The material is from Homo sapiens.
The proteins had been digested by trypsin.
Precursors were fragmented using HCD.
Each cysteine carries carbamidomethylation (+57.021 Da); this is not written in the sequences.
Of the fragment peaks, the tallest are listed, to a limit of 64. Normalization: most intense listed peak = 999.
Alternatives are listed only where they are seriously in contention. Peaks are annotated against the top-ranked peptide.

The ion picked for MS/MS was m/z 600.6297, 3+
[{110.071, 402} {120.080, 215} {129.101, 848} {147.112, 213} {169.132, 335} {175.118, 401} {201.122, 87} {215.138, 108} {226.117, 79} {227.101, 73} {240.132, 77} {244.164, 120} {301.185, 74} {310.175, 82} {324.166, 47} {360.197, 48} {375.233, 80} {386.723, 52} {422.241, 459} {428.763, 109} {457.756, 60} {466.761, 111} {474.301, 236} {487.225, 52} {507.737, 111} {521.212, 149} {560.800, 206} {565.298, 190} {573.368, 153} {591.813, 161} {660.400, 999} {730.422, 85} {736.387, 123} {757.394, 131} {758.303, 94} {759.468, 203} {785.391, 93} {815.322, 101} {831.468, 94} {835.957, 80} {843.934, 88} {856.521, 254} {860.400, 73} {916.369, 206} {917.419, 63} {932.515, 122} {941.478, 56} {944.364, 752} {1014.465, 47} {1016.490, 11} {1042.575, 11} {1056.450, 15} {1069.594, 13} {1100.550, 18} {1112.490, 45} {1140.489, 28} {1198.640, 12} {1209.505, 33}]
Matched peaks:
175.118,y1
375.233,y3
474.301,y4
573.368,y5
660.400,y6
759.468,y7
856.521,y8
428.763,y8^2+
1042.575,y10
758.303,b8
815.322,b9
944.364,b10
521.212,b11^2+
1140.489,b12
1209.505,b13-18
916.369,a10
1112.490,a12
Likeliest peptide: AGGEDRGDGEPVSVVTVR (0.99)
Mods: none | Molecular formula: C73H122N24O29 | Monoisotopic mass: 1798.8810 Da | Mass error: -7.6 ppm | Cleavages seen: 9 of 17 | Source protein: FH1/FH2 domain-containing protein 1 (FHOD1, Q9Y613) | Position in protein: 2-19 | Species: Homo sapiens | Measured neutral mass: 1798.867 Da